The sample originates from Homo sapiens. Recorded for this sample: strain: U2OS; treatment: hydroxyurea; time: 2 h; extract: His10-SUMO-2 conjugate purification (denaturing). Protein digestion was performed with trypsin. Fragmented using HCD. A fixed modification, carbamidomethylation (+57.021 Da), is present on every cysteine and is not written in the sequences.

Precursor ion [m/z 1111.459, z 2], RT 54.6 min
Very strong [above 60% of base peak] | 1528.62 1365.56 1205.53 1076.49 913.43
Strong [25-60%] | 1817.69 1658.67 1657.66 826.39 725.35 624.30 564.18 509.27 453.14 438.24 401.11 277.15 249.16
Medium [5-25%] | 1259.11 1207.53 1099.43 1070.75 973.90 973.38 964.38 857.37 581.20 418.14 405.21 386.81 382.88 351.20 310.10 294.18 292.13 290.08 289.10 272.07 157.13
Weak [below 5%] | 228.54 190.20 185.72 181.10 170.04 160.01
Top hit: IYQCEYCEYSTTDASGFK
Match confidence: secure, 99%
Mods: only the fixed ones; Formula: C96H136N22O35S2; Intensity explained: 87%; Backbone bonds with an ion: 15 of 17; Source protein: Zinc finger protein 711 (ZNF711, Q9Y462); Protein positions: 703-720; Species: Homo sapiens; Precursor neutral mass: 2220.903 Da; Order not fixed by the main ion series: I1-Y2, F17-K18
Ions assigned: y(12) at 1365.56 | y(9) at 913.43 | y(13) at 1528.62 | y(10) at 1076.49 | y(11) at 1205.53 | y(8) at 826.39 | y(15) at 1817.69 | y(5) at 509.27 | a(2) at 249.16 | y(6) at 624.30 | y(4) at 438.24 | y(14) 13C at 1658.67 | internal-CEY at 453.14 | y(7) at 725.35 | y(14) at 1657.66 | b(2) at 277.15 | y(3) at 351.20 | internal-YQ at 292.13 | b(3) at 405.21 | internal-CE at 290.08 | y(16)-H2O^2+ at 964.38 | internal-QC at 289.10 | internal-CE-H2O at 272.07 | internal-QCE at 418.14 | internal-YQCE at 581.20 | y(2) at 294.18 | y(16)^2+ at 973.38